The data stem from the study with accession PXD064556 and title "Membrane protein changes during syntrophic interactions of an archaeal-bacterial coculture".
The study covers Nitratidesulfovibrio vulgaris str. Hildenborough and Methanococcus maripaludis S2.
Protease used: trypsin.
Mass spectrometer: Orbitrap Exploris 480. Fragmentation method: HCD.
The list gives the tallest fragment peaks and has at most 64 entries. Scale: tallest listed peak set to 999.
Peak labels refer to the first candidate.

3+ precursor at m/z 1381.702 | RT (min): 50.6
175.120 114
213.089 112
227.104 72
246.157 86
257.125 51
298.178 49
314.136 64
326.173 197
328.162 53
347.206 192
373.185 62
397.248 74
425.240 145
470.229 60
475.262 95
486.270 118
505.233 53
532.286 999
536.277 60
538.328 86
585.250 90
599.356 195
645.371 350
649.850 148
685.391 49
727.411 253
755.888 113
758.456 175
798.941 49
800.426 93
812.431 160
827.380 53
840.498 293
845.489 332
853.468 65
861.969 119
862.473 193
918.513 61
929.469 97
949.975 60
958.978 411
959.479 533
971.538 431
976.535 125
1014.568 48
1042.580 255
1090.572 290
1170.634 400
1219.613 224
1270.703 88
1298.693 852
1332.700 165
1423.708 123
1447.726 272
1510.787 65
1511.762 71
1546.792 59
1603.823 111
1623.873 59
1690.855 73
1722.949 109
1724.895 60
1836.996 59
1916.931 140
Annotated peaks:
  175.120 y1
  246.157 y2
  347.206 y3
  475.262 y4
  532.286 y5
  645.371 y6
  758.456 y7
  845.489 y8
  976.535 y9
  1090.572 y10
  1219.613 y11
  1332.700 y12
  1447.726 y13
  1546.792 y14
  1603.823 y15
  1690.855 y16
  1916.931 y18
  958.978 y18++
  373.185 b3
  486.270 b4
  599.356 b5
  727.411 b6
  840.498 b7
  971.538 b8
  1042.580 b9
  1170.634 b10
  1298.693 b11
  649.850 b11++
  1510.787 b13
  755.888 b13++
  1623.873 b14
  812.431 b14++
  861.969 b15++
  918.513 b16++
  949.975 y18-H2O++
  1270.703 a11
  213.089 int PD
  227.104 int EP
  257.125 int QQ
  314.136 int PES
  326.173 int PDL
  328.162 int AQQ
  425.240 int PDLV
  470.229 int PESGV
  505.233 int LFDE
  538.328 int PDLVL
  585.250 int PESGVD
  685.391 int PDLVLF
  862.473 b15++ iso1
  959.479 y18++ iso1
Best match: RSELLQLMAQQPDLVLFDEPESGVDLENMSLIGQTAR
Certainty: 99%
PTMs: none
Formula: C178H292N48O61S2
Calculated mass: 4142.0664 Da
Matched intensity: 91%
Backbone bonds with an ion: 30 of 36
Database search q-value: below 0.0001
Source protein: SUF system FeS assembly ATPase SufC, putative (DVU_1022, Q72DA7)
Location: 138-174
Species: Nitratidesulfovibrio vulgaris
Order not shown by the fragments: R1-E3, P12-D13, F17-E19, P20-E21